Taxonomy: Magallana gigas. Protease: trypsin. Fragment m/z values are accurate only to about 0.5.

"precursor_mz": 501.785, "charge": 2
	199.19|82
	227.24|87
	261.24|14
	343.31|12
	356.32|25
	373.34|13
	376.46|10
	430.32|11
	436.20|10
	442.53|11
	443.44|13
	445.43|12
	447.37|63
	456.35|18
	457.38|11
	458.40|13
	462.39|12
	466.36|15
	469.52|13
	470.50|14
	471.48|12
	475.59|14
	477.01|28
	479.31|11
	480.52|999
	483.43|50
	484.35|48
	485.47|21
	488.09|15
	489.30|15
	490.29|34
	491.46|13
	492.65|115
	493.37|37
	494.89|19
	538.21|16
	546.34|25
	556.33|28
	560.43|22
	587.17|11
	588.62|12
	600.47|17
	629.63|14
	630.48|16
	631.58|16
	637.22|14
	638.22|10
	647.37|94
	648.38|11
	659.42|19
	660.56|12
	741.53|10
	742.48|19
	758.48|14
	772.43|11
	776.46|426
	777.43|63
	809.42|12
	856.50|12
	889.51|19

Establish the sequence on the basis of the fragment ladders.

Precursor m/z 501.785, charge 2+, neutral mass 1001.555 Da.

y series, read from the C-terminus, starting from water plus a proton (19.018):
y(n) 447.37: +428.35 = residues not identified by this step
y(n) 560.43: +113.06 = L/I
y(n) 647.37: +86.94 = S
y(n) 776.46: +129.09 = E
The whole peptide (MH+) lies 226.10 above the last y ion, matching a gap (could be E + P, or L/I + L/I, in either order)

b ladder, read from the N-terminal end, beginning with a proton (1.007):
b2 227.24: +226.23 = a gap (could be E + P, or L/I + L/I, in either order)
b3 356.32: +129.08 = E
b5 556.33: +200.01 = a gap (could be A + E, or C + P, or L/I + S, or T + V, in either order)
Interval from the last b ion to the full peptide (MH+ less H2O): 428.22 = residues not identified by this step

Result: [226.23 Da]ESL[428.35 Da], incomplete where a mass is shown. I and L are not distinguished.

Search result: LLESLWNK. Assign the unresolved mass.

226.23 Da is LL, whose residues add up to 226.168.
428.35 Da is WNK, whose residues add up to 428.217.
Calculated mass 1001.555 Da; observed 1001.555 Da.

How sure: confident
Fragment assignments: 199.19 = a2, 227.24 = b2, 356.32 = b3, 447.37 = y3, 492.65 = prec-H2O(2+), 556.33 = b5, 560.43 = y4, 647.37 = y5, 648.38 = y5+i, 776.46 = y6, 777.43 = y6+i